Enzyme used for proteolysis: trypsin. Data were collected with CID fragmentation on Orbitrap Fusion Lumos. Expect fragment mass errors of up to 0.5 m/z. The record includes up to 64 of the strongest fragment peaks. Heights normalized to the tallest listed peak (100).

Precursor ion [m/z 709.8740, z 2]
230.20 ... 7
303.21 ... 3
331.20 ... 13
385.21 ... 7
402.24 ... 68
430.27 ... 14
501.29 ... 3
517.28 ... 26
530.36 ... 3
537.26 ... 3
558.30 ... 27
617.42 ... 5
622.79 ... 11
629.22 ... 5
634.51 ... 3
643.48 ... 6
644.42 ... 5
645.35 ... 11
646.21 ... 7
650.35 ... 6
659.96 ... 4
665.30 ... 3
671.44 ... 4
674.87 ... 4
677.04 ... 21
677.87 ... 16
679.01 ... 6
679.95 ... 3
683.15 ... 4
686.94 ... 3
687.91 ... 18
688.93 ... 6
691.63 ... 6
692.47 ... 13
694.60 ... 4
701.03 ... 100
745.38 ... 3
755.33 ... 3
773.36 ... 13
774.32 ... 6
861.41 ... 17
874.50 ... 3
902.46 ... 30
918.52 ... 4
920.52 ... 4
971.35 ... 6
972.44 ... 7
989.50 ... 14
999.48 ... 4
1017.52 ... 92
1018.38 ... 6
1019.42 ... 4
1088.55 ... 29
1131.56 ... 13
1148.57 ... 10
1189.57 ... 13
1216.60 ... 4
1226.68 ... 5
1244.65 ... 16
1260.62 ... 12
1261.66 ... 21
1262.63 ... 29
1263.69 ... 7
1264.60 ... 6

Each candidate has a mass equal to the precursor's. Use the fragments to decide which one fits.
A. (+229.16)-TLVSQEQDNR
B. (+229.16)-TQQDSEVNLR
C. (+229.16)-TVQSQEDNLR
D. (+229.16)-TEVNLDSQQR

Option C, (+229.16)-TVQSQEDNLR.

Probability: 99%
Labelled peaks: a1 303.21 | b1 331.20 | y3-NH3 385.21 | y3 402.24 | b2 430.27 | y4 517.28 | a3 530.36 | b3 558.30 | a4 617.42 | y5-NH3 629.22 | b4 645.35 | parent-H2O^2 701.03 | b5-H2O 755.33 | b5 773.36 | y7 861.41 | a6 874.50 | b6 902.46 | y8-H2O 971.35 | y8-NH3 972.44 | y8 989.50 | b7-H2O 999.48 | b7 1017.52 | b7+i 1018.38 | y9 1088.55 | b8 1131.56 | a9 1216.60 | b9-H2O 1226.68 | b9 1244.65